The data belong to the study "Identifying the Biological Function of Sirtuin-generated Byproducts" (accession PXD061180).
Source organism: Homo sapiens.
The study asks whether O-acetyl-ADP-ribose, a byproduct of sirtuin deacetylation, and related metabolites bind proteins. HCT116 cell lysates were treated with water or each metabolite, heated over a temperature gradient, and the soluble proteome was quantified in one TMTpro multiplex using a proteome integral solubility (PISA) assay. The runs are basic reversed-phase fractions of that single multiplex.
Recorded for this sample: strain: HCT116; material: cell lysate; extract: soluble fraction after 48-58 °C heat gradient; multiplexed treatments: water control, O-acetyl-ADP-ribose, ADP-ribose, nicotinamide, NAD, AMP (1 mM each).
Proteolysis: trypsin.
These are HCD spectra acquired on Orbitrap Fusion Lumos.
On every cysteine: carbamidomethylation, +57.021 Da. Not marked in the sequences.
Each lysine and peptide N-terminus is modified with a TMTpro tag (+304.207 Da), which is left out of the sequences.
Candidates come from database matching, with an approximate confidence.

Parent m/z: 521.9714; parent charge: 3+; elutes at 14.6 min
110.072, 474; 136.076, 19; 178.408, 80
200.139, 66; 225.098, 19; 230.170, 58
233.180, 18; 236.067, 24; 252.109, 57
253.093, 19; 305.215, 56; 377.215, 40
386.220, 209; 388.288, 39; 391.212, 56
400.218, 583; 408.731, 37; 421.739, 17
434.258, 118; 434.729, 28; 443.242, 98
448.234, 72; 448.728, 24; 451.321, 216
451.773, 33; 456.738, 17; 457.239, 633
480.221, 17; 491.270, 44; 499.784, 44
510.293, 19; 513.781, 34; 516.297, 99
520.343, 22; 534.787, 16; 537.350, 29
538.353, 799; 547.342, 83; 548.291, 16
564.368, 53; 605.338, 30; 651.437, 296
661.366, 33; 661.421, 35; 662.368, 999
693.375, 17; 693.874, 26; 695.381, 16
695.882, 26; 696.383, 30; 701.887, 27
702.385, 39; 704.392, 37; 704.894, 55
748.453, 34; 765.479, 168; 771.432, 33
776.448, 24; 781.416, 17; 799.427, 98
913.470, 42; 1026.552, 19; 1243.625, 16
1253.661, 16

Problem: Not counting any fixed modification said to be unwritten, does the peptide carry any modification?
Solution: No, there is none to report.

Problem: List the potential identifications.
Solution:
- ELDHNISK	99%

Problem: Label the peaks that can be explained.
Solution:
451.321,y1
538.353,y2
651.437,y3
765.479,y4
451.773,y5++
434.258,b1
547.342,b2
662.368,b3
799.427,b4
400.218,b4++
913.470,b5
457.239,b5++
1026.552,b6
513.781,b6++
520.343,y2-H2O
748.453,y4-NH3
781.416,b4-H2O
391.212,b4-H2O++
448.234,b5-H2O++
448.728,b5-NH3++
548.291,b7-H2O++
771.432,a4
516.297,precursor-NH3+++
225.098,internal-DH-CO
252.109,internal-HN
253.093,internal-DH
480.221,internal-LDHN
110.072,imm H
305.215,intact tag

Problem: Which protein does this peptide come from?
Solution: Structural maintenance of chromosomes protein 2 (SMC2, O95347), residues 912 to 919.

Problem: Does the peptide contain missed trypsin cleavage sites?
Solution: No, none.

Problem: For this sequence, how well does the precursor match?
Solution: The expected m/z is 521.9711, making the error +0.7 ppm.

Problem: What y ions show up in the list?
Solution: y1, y2, y3, y4 and y5.